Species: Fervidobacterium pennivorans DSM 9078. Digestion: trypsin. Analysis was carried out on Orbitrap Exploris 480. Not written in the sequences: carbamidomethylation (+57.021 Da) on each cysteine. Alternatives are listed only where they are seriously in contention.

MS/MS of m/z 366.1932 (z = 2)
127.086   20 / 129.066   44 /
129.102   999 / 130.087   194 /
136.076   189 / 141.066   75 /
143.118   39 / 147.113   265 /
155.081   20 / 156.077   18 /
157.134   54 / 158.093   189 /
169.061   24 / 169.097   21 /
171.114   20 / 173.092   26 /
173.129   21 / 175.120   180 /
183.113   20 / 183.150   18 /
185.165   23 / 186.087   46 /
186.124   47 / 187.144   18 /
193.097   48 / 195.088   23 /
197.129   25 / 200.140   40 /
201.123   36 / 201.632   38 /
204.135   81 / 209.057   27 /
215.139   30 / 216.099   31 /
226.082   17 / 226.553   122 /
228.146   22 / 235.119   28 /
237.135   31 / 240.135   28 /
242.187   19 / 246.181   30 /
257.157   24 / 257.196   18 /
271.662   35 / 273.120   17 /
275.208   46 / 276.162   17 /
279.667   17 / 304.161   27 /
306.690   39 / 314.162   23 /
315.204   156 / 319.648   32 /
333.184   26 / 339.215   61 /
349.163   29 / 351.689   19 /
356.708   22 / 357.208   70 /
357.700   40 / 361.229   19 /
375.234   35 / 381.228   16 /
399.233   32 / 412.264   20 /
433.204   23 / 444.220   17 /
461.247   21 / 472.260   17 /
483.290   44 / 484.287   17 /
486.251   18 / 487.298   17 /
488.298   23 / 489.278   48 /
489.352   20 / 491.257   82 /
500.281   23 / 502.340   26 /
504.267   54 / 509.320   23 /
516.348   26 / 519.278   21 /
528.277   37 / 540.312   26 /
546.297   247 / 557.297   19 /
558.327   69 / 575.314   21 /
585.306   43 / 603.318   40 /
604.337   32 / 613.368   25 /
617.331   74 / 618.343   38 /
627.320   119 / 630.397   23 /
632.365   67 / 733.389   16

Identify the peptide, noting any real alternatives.
NAGNTVR
Posterior probability: 95%

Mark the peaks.
mz,ion
175.120,y1+ +R
375.234,y3+ +TV
489.278,y4+ +N
546.297,y5+ +G
617.331,y6+ +A
186.087,b2+ +NA
257.157,y2-NH3+
472.260,y4-NH3+
169.061,b2-NH3+
226.082,b3-NH3+
158.093,a2+

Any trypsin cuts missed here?
The peptide contains none.